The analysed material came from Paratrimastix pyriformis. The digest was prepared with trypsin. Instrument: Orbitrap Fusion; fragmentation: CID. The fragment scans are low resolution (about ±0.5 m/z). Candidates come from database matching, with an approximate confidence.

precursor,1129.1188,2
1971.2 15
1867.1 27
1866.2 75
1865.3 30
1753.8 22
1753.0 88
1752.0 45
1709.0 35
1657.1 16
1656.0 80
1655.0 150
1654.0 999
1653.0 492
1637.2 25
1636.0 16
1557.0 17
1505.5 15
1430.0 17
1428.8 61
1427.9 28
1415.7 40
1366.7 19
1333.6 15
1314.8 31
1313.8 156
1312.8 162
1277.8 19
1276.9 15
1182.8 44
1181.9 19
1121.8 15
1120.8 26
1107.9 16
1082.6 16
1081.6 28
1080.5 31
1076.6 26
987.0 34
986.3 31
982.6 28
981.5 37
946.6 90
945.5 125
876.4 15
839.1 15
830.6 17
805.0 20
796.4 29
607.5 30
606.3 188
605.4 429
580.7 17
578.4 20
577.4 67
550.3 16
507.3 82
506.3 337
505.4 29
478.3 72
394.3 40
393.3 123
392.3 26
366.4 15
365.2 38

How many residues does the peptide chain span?
Number of residues: 17.

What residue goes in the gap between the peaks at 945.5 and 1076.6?
The spacing of 131.1 matches methionine (M), whose residue mass is 131.0.

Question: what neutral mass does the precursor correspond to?
2256.223 Da, i.e. (m/z − 1.00728) × 2.

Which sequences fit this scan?
* [TMT6plex]-YLVPQDMTVGQFVYVIR, probability 0.99

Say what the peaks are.
mz,ion
365.2,a1
393.3,b1
394.3,b1 13C
478.3,a2
506.3,b2
507.3,b2 13C
550.3,y4
577.4,a3
605.4,b3
606.3,b3 13C
796.4,y6
945.5,b6
946.6,b6 13C
981.5,y8
982.6,y8 13C
1076.6,b7
1080.5,y9
1312.8,y11
1313.8,y11 13C
1427.9,y12
1653.0,y14
1752.0,y15